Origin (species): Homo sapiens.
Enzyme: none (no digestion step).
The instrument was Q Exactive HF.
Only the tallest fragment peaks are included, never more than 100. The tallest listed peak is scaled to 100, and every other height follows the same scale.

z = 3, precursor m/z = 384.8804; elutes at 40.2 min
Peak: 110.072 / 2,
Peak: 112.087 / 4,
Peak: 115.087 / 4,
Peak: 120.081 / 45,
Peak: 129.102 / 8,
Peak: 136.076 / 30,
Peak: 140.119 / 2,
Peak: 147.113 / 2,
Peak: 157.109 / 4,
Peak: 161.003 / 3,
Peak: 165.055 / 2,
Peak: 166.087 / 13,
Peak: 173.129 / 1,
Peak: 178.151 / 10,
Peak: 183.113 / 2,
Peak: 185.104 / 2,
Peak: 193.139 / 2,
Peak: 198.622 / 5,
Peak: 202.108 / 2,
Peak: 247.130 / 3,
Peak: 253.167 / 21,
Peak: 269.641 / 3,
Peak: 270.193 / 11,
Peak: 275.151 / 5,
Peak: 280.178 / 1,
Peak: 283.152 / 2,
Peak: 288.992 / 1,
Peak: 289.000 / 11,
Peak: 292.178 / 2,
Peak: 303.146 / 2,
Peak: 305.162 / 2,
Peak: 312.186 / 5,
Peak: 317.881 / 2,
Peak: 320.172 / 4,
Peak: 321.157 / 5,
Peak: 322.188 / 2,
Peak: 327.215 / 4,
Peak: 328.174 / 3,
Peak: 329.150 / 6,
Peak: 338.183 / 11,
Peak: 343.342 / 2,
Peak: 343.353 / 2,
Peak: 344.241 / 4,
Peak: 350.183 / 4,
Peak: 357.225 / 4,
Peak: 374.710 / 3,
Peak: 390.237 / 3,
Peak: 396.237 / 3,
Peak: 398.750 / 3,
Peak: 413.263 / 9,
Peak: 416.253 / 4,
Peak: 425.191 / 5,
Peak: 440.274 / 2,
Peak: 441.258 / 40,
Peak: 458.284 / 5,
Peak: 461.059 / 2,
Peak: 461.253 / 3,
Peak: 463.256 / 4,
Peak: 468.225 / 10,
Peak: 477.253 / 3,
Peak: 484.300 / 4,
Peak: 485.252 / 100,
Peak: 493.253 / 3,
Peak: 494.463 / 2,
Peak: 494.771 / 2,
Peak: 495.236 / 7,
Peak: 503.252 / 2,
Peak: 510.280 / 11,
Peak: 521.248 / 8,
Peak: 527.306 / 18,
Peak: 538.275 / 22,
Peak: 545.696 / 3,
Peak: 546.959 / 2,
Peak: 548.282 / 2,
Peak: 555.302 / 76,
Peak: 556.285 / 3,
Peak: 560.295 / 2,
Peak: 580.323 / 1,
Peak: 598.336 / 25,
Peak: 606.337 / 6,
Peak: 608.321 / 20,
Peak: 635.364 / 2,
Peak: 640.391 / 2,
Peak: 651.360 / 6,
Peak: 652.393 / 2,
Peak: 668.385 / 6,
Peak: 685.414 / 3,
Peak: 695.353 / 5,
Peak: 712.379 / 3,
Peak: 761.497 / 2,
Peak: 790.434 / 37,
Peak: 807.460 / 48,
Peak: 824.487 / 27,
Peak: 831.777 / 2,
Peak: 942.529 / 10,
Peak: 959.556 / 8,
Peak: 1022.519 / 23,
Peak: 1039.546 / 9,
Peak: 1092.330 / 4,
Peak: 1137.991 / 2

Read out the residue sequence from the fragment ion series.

Precursor at m/z 384.8804 and 3+, hence neutral mass 1151.619 Da.

The y series goes from the C-terminus, and its starting value is water plus a proton (19.018):
y1 166.087: +147.069 = F
y2 329.150: +163.063 = Y
y3 485.252: +156.102 = R
y4 598.336: +113.084 = L/I
y5 712.379: +114.043 = N
y? 1039.546: +327.167 = a gap that this step does not resolve
Final y -> MH+: 113.08 = L/I

Start at 1.007 (a proton) and follow the b series from the N-terminus:
b2 270.193: +269.186 = maybe L/I + R; order not shown
b3 327.215: +57.022 = G
b4 441.258: +114.043 = N
b5 555.302: +114.044 = N
b6 668.385: +113.083 = L/I
b7 824.487: +156.102 = R
Subtracting water and the last b ion from MH+: 310.13 = maybe F + Y; order not shown

From b 270.193, y 1039.546 and the neutral mass: 156.11 = R

The peptide IRGNNIRYF is the match, with a theoretical mass of 1151.620 Da. Caveat: nothing in these steps tells L from I.

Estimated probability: 0.99
Ions assigned: 112.087 R-NH3 immonium; 120.081 F immonium; 136.076 Y immonium; 166.087 y1; 253.167 b2-NH3; 269.641 b5-NH3++; 270.193 b2; 292.178 RY-CO internal; 320.172 RY internal; 327.215 b3; 328.174 RGN internal; 329.150 y2; 413.263 a4; 441.258 b4; 468.225 y3-NH3; 485.252 y3; 527.306 a5; 538.275 b5-NH3; 555.302 b5; 580.323 y4-H2O; 598.336 y4; 640.391 a6; 651.360 b6-NH3; 668.385 b6; 695.353 y5-NH3; 712.379 y5; 807.460 b7-NH3; 824.487 b7; 1022.519 y8-NH3; 1039.546 y8